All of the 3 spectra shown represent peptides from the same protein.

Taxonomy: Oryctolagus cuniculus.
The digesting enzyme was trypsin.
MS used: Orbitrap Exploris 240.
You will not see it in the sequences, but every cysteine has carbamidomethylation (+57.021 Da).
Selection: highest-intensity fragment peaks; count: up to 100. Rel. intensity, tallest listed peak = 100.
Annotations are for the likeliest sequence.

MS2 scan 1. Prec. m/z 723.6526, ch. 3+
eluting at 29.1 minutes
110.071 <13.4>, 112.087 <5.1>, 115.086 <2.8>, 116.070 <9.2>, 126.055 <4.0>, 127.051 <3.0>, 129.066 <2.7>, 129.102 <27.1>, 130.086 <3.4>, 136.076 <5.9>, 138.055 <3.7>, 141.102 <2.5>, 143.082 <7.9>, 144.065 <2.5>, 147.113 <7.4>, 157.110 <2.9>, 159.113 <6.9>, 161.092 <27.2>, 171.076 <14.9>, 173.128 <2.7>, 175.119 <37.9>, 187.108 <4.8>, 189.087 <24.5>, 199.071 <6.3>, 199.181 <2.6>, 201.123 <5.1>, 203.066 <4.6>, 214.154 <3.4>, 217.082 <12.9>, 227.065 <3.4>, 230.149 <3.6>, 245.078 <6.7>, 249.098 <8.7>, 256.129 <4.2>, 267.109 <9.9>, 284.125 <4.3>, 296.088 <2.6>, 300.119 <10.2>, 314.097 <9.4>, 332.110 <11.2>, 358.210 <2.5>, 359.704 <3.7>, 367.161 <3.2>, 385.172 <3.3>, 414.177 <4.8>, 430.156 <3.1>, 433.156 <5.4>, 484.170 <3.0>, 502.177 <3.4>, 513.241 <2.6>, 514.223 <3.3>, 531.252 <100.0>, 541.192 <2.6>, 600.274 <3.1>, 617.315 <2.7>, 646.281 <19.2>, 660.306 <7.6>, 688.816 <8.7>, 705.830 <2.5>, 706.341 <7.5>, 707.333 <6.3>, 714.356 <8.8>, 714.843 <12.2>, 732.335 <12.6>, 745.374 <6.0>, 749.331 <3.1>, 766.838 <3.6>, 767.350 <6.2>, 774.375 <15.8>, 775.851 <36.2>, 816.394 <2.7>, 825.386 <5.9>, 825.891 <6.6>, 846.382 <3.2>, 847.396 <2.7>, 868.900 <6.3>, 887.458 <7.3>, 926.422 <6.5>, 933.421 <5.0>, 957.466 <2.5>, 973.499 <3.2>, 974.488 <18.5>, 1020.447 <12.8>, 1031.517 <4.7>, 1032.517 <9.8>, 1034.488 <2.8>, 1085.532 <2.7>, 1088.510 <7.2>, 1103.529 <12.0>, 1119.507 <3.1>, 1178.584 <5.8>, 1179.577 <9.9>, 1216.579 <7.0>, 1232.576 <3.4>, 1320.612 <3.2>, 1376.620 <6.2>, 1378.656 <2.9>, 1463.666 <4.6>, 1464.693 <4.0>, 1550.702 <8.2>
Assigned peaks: 175.119 [y1 +R], 531.252 [y5], 646.281 [y6 +D], 774.375 [y7 +K], 887.458 [y8 +L], 974.488 [y9 +S], 1103.529 [y10 +E], 1232.576 [y11 +E], 660.306 [y12^2 +S], 1376.620 [y13 +G], 688.816 [y13^2], 1463.666 [y14 +S], 732.335 [y14^2], 1550.702 [y15 +S], 775.851 [y15^2], 825.386 [y16^2 +V], 868.900 [y17^2 +S], 926.422 [y18^2 +D], 189.087 [b2 +TS], 433.156 [b4 +ED], 157.110 [y1-H2O], 513.241 [y5-H2O], 514.223 [y5-NH3], 957.466 [y9-NH3], 1085.532 [y10-H2O], 766.838 [y15-H2O^2], 171.076 [b2-H2O], 300.119 [b3-H2O], 502.177 [b5-H2O], 161.092 [a2], 159.113 [SV-CO internal], 173.128 [SL-CO internal], 187.108 [SV internal], 199.071 [SE-H2O internal], 201.123 [SL internal], 203.066 [DS internal], 217.082 [SE internal], 227.065 [ED-H2O internal], 245.078 [ED internal], 314.097 [SED-H2O internal], 332.110 [SED internal], 112.087 [imm. R-NH3], 825.891 [y16^2 iso1]
Best match: TSEDSVSSGSEESLKDPSGDR (prob. 0.99)

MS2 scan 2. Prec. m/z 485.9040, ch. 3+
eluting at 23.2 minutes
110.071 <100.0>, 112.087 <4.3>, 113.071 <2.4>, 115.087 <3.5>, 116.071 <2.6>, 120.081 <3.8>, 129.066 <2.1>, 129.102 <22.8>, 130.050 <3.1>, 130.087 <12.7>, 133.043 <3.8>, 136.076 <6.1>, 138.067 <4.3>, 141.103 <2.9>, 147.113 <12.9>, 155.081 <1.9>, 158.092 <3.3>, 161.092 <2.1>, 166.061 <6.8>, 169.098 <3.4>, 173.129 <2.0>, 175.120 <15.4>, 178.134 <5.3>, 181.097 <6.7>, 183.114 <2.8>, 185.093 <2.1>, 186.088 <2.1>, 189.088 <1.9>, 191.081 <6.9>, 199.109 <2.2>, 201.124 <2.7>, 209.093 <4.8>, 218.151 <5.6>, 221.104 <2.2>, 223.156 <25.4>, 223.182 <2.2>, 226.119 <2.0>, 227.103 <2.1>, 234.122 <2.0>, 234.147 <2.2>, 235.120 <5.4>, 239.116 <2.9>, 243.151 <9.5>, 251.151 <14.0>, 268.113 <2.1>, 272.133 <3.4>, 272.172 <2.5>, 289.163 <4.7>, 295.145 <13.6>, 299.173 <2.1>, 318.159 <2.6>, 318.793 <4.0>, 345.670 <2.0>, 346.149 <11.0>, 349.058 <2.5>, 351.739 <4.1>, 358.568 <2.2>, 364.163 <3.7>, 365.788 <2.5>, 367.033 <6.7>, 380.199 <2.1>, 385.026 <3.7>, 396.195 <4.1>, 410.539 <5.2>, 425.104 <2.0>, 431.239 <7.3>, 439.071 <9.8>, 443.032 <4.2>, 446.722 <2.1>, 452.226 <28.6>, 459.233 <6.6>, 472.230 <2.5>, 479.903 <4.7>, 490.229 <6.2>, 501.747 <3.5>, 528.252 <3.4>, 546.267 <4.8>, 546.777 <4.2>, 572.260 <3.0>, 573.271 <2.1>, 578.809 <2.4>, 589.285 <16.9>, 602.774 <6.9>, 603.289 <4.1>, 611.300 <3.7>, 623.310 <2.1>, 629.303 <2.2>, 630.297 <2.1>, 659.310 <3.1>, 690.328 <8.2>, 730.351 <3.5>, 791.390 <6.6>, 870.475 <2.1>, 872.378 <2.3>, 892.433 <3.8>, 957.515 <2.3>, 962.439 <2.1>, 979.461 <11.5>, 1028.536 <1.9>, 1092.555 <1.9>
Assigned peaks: 175.120 [y1 +R], 289.163 [y2 +N], 452.226 [y3 +Y], 589.285 [y4 +H], 295.145 [y4^2], 690.328 [y5 +T], 345.670 [y5^2], 791.390 [y6 +T], 396.195 [y6^2], 892.433 [y7 +T], 446.722 [y7^2], 979.461 [y8 +S], 490.229 [y8^2], 1092.555 [y9 +I], 546.777 [y9^2], 410.539 [y10^3 +H], 227.103 [b2 +EP], 364.163 [b3 +H], 158.092 [y1-NH3], 272.133 [y2-NH3], 572.260 [y4-NH3], 962.439 [y8-NH3], 209.093 [b2-H2O], 346.149 [b3-H2O], 459.233 [b4-H2O], 546.267 [b5-H2O], 199.109 [a2], 479.903 [parent-H2O^3], 161.092 [ST-CO internal], 173.129 [IS-CO internal], 183.114 [IS-H2O internal], 189.088 [ST internal], 201.124 [IS internal], 221.104 [TH-H2O internal], 223.156 [HI-CO internal], 235.120 [PH internal], 239.116 [TH internal], 251.151 [HI internal], 110.071 [imm. H], 112.087 [imm. R-NH3], 136.076 [imm. Y]
Best match: EPHISTTTHYNR (prob. 0.99)

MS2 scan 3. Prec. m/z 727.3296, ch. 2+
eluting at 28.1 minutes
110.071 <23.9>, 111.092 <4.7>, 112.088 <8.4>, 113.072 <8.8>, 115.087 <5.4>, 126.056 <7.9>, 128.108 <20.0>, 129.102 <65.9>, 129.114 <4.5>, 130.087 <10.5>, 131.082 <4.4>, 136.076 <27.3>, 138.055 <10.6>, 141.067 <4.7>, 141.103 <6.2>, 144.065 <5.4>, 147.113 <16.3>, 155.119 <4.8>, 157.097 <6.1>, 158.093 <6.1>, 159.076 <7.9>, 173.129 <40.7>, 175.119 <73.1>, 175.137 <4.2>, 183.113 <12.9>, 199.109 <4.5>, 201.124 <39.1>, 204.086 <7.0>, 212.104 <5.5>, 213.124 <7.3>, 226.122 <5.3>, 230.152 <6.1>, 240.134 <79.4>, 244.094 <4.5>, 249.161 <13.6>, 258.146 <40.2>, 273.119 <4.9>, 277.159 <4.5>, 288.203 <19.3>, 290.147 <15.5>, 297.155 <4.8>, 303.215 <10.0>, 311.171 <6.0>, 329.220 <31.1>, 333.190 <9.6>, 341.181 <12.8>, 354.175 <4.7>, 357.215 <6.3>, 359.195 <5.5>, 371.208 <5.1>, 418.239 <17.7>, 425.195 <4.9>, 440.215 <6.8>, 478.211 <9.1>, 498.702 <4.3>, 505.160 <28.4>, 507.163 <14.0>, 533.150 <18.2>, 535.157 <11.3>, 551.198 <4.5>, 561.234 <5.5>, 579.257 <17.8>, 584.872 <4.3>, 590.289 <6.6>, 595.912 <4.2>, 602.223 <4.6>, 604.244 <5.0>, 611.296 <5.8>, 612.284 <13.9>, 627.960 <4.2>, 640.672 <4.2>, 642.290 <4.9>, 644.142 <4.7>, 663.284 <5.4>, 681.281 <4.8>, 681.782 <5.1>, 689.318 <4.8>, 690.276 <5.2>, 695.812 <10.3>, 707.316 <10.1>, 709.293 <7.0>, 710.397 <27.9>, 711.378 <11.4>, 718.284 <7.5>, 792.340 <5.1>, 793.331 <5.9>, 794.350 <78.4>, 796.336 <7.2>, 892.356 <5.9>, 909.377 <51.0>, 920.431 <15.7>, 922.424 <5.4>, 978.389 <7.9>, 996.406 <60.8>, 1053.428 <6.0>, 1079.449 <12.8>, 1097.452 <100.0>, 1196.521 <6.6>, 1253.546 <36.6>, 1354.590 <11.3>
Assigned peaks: 175.119 [y1 +R], 290.147 [y2 +D], 478.211 [y4 +GM], 579.257 [y5 +T], 707.316 [y6 +Q], 794.350 [y7 +S], 909.377 [y8 +D], 996.406 [y9 +S], 498.702 [y9^2], 1097.452 [y10 +T], 1196.521 [y11 +V], 1253.546 [y12 +G], 1354.590 [y13 +T], 201.124 [b2 +VT], 258.146 [b3 +G], 357.215 [b4 +V], 158.093 [y1-NH3], 273.119 [y2-NH3], 892.356 [y8-NH3], 978.389 [y9-H2O], 1079.449 [y10-H2O], 183.113 [b2-H2O], 240.134 [b3-H2O], 173.129 [a2], 230.152 [a3], 329.220 [a4], 129.102 [GV-CO internal], 131.082 [TG-CO internal], 141.067 [TG-H2O internal], 157.097 [GV internal], 159.076 [TG internal], 359.195 [TGVT internal], 112.088 [imm. R-NH3], 129.114 [imm. R]
Best match: VTGVTSDSQTGMDR (prob. 0.99)

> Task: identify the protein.
Receptor-type tyrosine-protein phosphatase zeta (PTPRZ1, G1T4Z5).